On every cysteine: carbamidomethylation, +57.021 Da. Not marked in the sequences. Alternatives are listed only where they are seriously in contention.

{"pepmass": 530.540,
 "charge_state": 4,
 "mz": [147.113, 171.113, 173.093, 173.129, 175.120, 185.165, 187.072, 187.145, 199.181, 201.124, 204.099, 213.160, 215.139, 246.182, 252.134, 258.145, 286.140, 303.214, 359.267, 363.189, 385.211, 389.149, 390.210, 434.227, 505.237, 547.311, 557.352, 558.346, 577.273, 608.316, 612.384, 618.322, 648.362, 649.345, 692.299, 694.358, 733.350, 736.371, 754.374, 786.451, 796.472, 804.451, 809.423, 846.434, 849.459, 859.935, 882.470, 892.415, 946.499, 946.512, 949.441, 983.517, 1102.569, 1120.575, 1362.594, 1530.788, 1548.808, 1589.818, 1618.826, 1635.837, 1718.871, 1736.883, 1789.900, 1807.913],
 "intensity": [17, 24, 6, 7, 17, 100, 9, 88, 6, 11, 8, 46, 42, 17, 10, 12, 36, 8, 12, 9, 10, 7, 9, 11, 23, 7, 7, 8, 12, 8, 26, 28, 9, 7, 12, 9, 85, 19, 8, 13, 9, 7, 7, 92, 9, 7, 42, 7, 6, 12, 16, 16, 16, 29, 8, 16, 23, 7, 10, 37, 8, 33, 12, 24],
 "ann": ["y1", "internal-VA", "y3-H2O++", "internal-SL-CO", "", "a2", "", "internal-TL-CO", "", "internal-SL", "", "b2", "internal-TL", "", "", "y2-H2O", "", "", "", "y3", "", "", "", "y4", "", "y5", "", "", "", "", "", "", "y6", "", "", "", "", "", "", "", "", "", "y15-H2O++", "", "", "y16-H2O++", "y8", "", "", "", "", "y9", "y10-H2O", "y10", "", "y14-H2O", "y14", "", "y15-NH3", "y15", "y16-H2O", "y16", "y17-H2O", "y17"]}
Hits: {"VIVATSS(fo)SLLHTPHTLASEK": 0.35, "VIVATSSS(fo)LLHTPHTLASEK": 0.35, "VIVATS(fo)SSLLHTPHTLASEK": 0.10, "VIVAT(fo)SSSLLHTPHTLASEK": 0.05}
Too few site-determining ions to place the modification firmly.
From protein: 5-methyltetrahydropteroyltriglutamate--homocysteine S-methyltransferase (SMACR_05345, A0A8S8ZWH3)

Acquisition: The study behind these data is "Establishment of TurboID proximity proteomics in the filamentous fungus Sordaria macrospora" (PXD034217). Taxonomy: Sordaria macrospora. The sample: material: mycelium; medium: Sordaria Westergaard's medium with 50 nM biotin and 40 mg/L arginine; time: 4 days growth; treatment: biotin boost 10 µM, 30 min; extract: biotin affinity purification (Strep-Tactin). The digestion used trypsin. The mass spectrometer was Q Exactive HF. Peaks come from MaxQuant's processed lists, in which most multiply charged fragments are given as 1+.